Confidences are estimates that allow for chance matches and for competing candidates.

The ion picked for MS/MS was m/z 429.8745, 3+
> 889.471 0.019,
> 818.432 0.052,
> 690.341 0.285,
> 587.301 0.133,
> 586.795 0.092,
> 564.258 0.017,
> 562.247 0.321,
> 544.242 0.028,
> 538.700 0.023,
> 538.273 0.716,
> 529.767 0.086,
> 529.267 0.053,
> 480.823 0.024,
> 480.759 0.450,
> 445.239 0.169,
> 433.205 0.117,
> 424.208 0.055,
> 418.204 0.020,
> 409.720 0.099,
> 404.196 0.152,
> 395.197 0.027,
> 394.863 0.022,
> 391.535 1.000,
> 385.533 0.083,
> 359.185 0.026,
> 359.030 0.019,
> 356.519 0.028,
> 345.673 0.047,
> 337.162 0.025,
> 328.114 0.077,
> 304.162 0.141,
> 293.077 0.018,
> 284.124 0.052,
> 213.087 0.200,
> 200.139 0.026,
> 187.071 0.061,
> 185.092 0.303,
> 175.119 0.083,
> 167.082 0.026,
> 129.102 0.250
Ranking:
  DPDAAKKEEER [90%]
Calculated mass: 1286.6103 Da; Error: -6.7 ppm; Bond coverage: 10 of 10; From protein: Complexin-1 (CPLX1, O14810); Position in protein: 27-37; Taxon: Homo sapiens; Order taken from the database: none
Peaks accounted for: 175.119 -> y1, 185.092 -> a2, 187.071 -> internal-DA, 200.139 -> internal-AK, 213.087 -> b2, 284.124 -> internal-PDA, 304.162 -> y2, 328.114 -> b3, 337.162 -> y5-NH3++, 345.673 -> y5++, 359.185 -> y9+++, 391.535 -> y10+++, 409.720 -> y6++, 424.208 -> prec-NH3+++, 433.205 -> y3, 445.239 -> y7++, 480.759 -> y8++, 529.267 -> y9-H2O++, 529.767 -> y9-NH3++, 538.273 -> y9++, 544.242 -> y4-H2O, 562.247 -> y4, 586.795 -> y10++, 587.301 -> y10++ 13C, 690.341 -> y5, 818.432 -> y6, 889.471 -> y7

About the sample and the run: Origin (species): Homo sapiens. The digesting enzyme was trypsin. Peptide fragmentation: HCD.